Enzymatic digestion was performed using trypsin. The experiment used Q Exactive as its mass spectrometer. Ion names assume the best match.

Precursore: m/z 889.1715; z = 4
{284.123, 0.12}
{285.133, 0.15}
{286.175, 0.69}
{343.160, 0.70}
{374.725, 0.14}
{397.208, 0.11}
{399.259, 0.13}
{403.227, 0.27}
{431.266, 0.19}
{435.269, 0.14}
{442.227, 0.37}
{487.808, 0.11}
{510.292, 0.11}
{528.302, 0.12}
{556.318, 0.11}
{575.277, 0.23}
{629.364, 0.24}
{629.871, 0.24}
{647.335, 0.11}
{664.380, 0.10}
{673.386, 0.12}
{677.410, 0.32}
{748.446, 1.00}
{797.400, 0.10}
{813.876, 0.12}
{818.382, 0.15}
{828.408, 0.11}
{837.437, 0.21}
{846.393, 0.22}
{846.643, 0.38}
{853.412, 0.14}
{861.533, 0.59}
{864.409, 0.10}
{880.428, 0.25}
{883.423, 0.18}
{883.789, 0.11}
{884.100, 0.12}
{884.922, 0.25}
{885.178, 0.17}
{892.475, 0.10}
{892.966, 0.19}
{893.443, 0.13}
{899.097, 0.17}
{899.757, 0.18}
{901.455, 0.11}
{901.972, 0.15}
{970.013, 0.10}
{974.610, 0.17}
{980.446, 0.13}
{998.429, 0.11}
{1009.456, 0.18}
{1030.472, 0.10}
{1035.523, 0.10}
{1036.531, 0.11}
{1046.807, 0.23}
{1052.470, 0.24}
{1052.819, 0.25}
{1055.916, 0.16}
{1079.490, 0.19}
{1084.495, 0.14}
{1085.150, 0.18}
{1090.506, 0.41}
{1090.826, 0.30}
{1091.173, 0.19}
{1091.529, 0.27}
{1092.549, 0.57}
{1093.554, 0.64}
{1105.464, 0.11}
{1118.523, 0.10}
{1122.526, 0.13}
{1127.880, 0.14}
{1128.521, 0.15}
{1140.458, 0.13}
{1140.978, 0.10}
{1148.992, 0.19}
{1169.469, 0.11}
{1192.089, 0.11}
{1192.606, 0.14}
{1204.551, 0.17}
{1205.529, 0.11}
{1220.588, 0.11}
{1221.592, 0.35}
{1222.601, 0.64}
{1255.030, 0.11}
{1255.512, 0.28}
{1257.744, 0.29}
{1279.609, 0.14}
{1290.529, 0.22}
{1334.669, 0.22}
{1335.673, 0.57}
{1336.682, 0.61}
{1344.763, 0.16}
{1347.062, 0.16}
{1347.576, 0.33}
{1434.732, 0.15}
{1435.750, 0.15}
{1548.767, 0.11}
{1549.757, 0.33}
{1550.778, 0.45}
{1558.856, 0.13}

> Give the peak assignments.
- y6, 748.446
- b3, 286.175
- y7, 861.533
- y5, 677.410
- y11, 1257.744
- y19-H2O(2+), 1091.529
- p-NH3(4+), 884.922
- y11(2+) M+1, 629.871
- y11(2+), 629.364
- y27(3+), 1052.470
- b23(2+), 1290.529
- y15(2+), 837.437
- b20(2+), 1148.992
- b10-H2O, 1079.490
- y7(2+), 431.266
- y16-NH3(2+), 892.966
- y26(3+), 1009.456
- p-NH3(4+) M+1, 885.178
- y23(3+), 899.097
- y8, 974.610
- y12, 1344.763
- b24(2+), 1347.062
- b18(2+), 1055.916
- y3, 435.269
- y22(3+), 853.412
- y29(3+), 1127.880
- y22(2+), 1279.609
- y6(2+), 374.725
- b4, 399.259
- y25(3+), 980.446
- b20-NH3(2+), 1140.458
- y14, 1558.856
- b5, 528.302
- internal-PDA, 284.123
- b17(2+), 998.429
- internal-PDAL, 397.208
- b22(2+), 1255.030
- b19(2+), 1105.464
- y8(2+), 487.808
- y21-NH3(2+), 1220.588
- b5-H2O, 510.292
- y16-H2O(2+), 892.475
- y17(2+), 970.013
- y12-NH3(2+), 664.380

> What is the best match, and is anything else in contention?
{"TALLESDEHTC[Carbamidomethyl]PTC[Carbamidomethyl]HQN[Deamidated]DVSPDALIANKFLR": 0.90, "TALLESDEHTC[Carbamidomethyl]PTC[Carbamidomethyl]HQ[Deamidated]NDVSPDALIANKFLR": 0.05}
Localization is not certain.

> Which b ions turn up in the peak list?
b3, b4, b5, b17, b18, b19, b20, b22, b23 and b24.